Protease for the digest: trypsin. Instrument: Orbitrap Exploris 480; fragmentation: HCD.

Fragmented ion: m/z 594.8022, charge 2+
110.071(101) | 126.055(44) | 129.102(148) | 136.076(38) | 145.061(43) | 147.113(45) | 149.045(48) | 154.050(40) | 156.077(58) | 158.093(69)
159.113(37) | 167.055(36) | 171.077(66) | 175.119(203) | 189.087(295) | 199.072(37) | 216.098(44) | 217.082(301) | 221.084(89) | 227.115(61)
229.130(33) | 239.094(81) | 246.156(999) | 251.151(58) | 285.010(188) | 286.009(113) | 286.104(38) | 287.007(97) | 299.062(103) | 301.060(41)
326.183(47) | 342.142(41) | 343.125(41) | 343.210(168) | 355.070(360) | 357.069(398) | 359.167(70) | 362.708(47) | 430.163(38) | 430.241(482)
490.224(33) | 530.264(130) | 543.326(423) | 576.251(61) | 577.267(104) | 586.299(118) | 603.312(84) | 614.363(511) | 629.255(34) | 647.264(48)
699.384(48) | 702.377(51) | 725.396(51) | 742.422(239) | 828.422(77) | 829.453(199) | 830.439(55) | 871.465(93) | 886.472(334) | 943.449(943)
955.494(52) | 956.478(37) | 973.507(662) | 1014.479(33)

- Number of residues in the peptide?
  10 amino acid residues.

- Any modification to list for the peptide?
  Modifications to report: none.

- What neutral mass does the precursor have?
  1187.590 Da. Working: subtract the proton mass 1.00728 from the m/z, then multiply by 2.

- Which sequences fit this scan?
  SRDQVIEDAR - 99%

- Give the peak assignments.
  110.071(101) [n/a] | 126.055(44) [n/a] | 129.102(148) [n/a] | 136.076(38) [n/a] | 145.061(43) [n/a] | 147.113(45) [n/a] | 149.045(48) [n/a] | 154.050(40) [n/a] | 156.077(58) [n/a] | 158.093(69) [y1-17]
159.113(37) [n/a] | 167.055(36) [n/a] | 171.077(66) [n/a] | 175.119(203) [y1] | 189.087(295) [n/a] | 199.072(37) [n/a] | 216.098(44) [n/a] | 217.082(301) [n/a] | 221.084(89) [n/a] | 227.115(61) [b2-17]
229.130(33) [y2-17] | 239.094(81) [n/a] | 246.156(999) [y2] | 251.151(58) [n/a] | 285.010(188) [n/a] | 286.009(113) [n/a] | 286.104(38) [n/a] | 287.007(97) [n/a] | 299.062(103) [n/a] | 301.060(41) [n/a]
326.183(47) [n/a] | 342.142(41) [b3-17] | 343.125(41) [n/a] | 343.210(168) [n/a] | 355.070(360) [n/a] | 357.069(398) [n/a] | 359.167(70) [b3] | 362.708(47) [n/a] | 430.163(38) [n/a] | 430.241(482) [n/a]
490.224(33) [y4] | 530.264(130) [n/a] | 543.326(423) [n/a] | 576.251(61) [n/a] | 577.267(104) [n/a] | 586.299(118) [b5] | 603.312(84) [y5] | 614.363(511) [n/a] | 629.255(34) [n/a] | 647.264(48) [n/a]
699.384(48) [b6] | 702.377(51) [y6] | 725.396(51) [n/a] | 742.422(239) [n/a] | 828.422(77) [b7] | 829.453(199) [n/a] | 830.439(55) [y7] | 871.465(93) [n/a] | 886.472(334) [n/a] | 943.449(943) [b8]
955.494(52) [n/a] | 956.478(37) [n/a] | 973.507(662) [n/a] | 1014.479(33) [b9]

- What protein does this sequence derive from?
  Angiotensin-converting enzyme (ace2, E7F9E5), residues 217 to 226.

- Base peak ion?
  m/z 246.156 = y2; the last 2 residues (AR), charge 1+.

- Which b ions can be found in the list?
  b3, b5, b6, b7, b8 and b9.

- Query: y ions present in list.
  y1, y2, y4, y5, y6 and y7.